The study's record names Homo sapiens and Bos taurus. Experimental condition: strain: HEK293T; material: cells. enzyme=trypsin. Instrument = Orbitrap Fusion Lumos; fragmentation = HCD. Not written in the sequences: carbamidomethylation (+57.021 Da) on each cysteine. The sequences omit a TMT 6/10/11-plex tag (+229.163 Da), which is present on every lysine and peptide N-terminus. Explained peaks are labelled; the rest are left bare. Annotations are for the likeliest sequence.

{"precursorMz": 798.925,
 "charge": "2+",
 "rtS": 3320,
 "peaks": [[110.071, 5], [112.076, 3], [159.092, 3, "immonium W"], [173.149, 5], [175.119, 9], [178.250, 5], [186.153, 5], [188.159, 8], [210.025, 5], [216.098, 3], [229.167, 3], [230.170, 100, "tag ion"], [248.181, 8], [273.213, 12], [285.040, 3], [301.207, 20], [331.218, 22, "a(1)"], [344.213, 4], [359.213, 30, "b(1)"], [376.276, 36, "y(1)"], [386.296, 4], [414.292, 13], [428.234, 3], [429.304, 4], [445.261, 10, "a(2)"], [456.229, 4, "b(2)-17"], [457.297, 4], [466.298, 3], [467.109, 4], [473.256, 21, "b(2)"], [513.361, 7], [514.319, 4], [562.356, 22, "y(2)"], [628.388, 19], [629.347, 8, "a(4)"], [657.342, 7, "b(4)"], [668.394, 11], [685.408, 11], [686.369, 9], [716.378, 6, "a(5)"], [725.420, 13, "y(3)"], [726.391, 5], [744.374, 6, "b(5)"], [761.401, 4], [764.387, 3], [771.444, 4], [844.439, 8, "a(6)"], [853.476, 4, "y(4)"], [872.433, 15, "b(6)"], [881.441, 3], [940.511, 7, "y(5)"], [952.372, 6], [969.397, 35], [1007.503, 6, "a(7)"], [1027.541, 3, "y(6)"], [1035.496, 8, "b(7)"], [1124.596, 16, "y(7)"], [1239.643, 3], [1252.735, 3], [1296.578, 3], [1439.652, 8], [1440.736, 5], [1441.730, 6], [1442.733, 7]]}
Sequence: ENPSSQYWK
Probability: 0.99
PTMs: only the fixed ones; Molecular formula: C67[13C]8H111N15[15N]2O21; Matched intensity: 55%; Backbone bonds with an ion: 8 of 8; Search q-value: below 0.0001; Protein match: Geminin (GMNN, O75496); Location: 92-100; Neutral mass: 1595.835 Da; Stretches of unproven order: none